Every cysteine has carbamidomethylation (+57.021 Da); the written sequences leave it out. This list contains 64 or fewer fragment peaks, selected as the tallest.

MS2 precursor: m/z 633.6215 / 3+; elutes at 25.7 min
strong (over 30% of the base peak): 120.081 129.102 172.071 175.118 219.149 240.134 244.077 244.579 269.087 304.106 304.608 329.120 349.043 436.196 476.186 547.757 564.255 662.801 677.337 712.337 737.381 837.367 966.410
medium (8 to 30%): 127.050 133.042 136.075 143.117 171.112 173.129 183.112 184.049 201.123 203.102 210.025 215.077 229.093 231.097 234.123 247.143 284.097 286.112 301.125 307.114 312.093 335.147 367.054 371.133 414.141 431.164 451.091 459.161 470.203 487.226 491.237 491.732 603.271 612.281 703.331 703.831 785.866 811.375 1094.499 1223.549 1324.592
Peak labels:
Imm-F	120.081
Imm-C(cam)	133.042
int VT-28	173.129
y1	175.118
int VT-18	183.112
int VT	201.123
int TE-28	203.102
b2	215.077
int FV-28	219.149
int NN	229.093
int TE	231.097
int FV	247.143
a3	301.125
b3-17	312.093
b3	329.120
y2	335.147
y3	436.196
b4-17	459.161
b4	476.186
y8^2	547.757
y4	564.255
y9-18^2	603.271
y9^2	612.281
y10^2	662.801
y5	677.337
y11-18^2	703.331
y11-18^2 isotope	703.831
y11^2	712.337
y12^2	785.866
y6	837.367
y7	966.410
y8	1094.499
y9	1223.549
y10	1324.592
Best match: [+43.0058]-GNNFVTEKECLQTCR
ID confidence: 99%
Lower-ranked matches: nothing close
Mods: carbamylation on the N-terminus; Molecular formula: C76H123N25O28S2; Monoisotopic mass: 1897.8411 Da; Error: +0.8 ppm; Protein's organism: Homo sapiens

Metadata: In terms of species, the sample is from Homo sapiens. Sample conditions: material: urine; clinical group: healthy; extract: protein fraction (ultrafiltration retentate, digested); fraction: fraction 3-5; method: LC-MS/MS, Q Exactive. Peptide fragmentation: HCD.